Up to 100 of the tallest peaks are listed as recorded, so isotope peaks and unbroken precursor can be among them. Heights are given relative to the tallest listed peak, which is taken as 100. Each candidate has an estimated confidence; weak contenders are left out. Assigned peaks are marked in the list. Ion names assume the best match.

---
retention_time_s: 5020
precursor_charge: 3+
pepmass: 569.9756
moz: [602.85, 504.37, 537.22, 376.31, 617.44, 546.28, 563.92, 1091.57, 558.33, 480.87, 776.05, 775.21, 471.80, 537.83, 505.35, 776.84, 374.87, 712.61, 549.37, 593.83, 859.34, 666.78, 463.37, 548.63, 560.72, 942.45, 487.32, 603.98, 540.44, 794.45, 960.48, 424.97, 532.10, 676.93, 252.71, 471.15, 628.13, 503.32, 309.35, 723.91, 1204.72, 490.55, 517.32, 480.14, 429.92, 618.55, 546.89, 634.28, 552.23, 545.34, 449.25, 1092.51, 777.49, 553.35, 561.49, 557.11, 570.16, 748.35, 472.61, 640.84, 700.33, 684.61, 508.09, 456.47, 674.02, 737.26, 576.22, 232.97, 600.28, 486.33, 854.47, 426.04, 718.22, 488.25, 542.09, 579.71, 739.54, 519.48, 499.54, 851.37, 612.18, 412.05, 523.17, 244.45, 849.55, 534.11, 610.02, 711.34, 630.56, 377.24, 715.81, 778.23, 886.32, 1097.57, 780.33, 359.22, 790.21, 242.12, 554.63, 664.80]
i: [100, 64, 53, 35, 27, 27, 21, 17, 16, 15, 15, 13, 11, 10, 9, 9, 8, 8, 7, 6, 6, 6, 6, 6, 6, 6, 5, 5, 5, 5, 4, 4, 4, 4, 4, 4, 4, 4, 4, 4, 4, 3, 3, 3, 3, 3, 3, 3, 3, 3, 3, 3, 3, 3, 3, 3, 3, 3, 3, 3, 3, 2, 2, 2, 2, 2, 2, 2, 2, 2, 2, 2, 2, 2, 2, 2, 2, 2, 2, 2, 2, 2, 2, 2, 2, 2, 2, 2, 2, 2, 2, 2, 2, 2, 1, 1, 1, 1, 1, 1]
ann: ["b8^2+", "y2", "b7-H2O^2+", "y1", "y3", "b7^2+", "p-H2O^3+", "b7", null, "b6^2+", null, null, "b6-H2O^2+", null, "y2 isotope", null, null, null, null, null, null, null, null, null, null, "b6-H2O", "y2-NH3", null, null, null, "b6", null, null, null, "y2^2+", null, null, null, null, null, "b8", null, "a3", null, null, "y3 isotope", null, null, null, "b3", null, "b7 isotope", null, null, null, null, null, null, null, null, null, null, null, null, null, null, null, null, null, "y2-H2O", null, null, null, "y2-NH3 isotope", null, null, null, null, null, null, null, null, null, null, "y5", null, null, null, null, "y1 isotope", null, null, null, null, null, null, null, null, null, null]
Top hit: [TMT6plex]-EGEWQTMIQK[TMT6plex]
Assignment confidence: confident, 99%
Intensity explained: 60%
Taxon: Homo sapiens
Observed mass: 1706.905 Da

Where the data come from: Species of origin: Homo sapiens. Sample details: fraction: 5. The sample was digested using trypsin. The mass spectrometer used was Orbitrap Fusion Lumos, with CID as the fragmentation method. Expect fragment mass errors of up to 0.5 m/z.